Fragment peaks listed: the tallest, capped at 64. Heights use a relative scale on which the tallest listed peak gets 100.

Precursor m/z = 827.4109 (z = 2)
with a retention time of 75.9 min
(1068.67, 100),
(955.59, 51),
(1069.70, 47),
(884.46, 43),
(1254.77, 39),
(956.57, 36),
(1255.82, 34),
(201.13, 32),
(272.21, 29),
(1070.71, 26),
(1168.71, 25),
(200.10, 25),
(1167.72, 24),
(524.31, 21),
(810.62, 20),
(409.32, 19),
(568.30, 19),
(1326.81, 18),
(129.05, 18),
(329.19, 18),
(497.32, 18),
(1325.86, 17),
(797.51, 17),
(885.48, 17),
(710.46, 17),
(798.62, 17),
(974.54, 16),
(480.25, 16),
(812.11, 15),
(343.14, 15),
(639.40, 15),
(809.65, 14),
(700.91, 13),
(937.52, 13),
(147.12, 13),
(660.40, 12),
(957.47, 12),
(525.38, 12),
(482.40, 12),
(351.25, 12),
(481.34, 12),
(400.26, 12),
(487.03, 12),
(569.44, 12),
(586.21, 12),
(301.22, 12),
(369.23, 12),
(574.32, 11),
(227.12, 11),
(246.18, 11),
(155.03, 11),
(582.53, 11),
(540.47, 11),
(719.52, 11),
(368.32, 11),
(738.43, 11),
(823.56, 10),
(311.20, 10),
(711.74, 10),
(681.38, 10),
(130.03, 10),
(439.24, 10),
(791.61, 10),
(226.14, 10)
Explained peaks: 147.12 -> y1 +K; 246.18 -> y2 +V; 409.32 -> y3 +Y; 524.31 -> y4 +D; 710.46 -> y5 +W; 797.51 -> y6 +S; 884.46 -> y7 +S; 955.59 -> y8 +A; 1068.67 -> y9 +L; 1167.72 -> y10 +V; 1254.77 -> y11 +S; 1325.86 -> y12 +A; 200.10 -> b3 +GAA; 329.19 -> b4 +E; 400.26 -> b5 +A; 937.52 -> y8-H2O; 311.20 -> b4-H2O; 568.30 -> b7-H2O; 681.38 -> b8-H2O; 301.22 -> a4; 885.48 -> y7 13C; 956.57 -> y8 13C; 1069.70 -> y9 13C; 1255.82 -> y11 13C; 1326.81 -> y12 13C
Possible sequences:
1. GAAEASVLASSWDYVK, probability 0.99
PTMs: none
Chemical formula: C74H112N18O25
Precursor mass error: +1.6 ppm
Matched intensity: 54%
Backbone bonds with an ion: 13 of 15
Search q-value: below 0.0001
From protein: Mitochondrial pyruvate carrier (TGME49_235880, A0A125YT77)
Organism: Toxoplasma gondii
Neutral mass: 1652.807 Da

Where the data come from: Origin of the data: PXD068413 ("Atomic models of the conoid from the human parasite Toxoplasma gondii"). Sample origin: Toxoplasma gondii. Protease used: trypsin. Instrument used: Orbitrap Eclipse. Fragment masses are of low resolution, good to about 0.5 m/z.